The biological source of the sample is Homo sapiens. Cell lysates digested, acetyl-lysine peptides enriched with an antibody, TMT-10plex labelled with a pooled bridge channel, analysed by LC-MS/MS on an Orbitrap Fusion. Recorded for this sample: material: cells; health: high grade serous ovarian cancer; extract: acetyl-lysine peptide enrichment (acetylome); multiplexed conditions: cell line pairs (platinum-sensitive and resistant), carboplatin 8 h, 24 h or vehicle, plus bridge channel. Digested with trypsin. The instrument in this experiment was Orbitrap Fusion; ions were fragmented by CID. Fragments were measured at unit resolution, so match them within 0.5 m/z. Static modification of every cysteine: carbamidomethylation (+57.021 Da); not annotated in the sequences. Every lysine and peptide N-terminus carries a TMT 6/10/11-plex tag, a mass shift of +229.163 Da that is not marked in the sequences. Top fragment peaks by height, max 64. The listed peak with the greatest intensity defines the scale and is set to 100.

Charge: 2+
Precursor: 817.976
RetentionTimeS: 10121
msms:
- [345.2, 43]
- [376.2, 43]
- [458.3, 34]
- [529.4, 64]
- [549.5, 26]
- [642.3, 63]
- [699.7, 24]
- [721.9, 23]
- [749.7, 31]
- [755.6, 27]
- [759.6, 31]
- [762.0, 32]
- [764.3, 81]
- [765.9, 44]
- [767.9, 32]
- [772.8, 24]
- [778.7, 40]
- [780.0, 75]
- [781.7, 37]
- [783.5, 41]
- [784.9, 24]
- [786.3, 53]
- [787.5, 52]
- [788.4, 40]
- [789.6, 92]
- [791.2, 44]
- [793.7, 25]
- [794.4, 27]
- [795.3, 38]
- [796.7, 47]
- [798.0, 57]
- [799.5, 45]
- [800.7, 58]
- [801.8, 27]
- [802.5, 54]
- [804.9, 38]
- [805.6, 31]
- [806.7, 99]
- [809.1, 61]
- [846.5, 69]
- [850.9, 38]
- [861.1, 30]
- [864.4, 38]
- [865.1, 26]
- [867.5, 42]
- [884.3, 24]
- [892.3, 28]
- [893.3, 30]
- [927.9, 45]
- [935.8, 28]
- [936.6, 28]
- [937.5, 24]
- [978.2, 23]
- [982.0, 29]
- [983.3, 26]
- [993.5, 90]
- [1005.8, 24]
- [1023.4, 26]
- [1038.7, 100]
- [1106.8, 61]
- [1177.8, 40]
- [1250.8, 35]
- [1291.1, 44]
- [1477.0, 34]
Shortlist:
- DLALFFSLNPIR: almost certain, 99%
Matched intensity: 27%; Bond coverage: 8 of 11; From protein: WASH complex subunit 4 (WASHC4, Q2M389); Protein positions: 706-717; Order not shown by the fragments: L8-N9, P10-R12
Ions assigned:
b(1) 345.2
b(2) 458.3
b(3) 529.4
b(4) 642.3
y(6) 699.7
b(5) 789.6
p-H2O 2+ 809.1
y(7) 846.5
b(6) 936.6
y(8) 993.5
b(7) 1023.4
y(9) 1106.8
y(10) 1177.8
b(9) 1250.8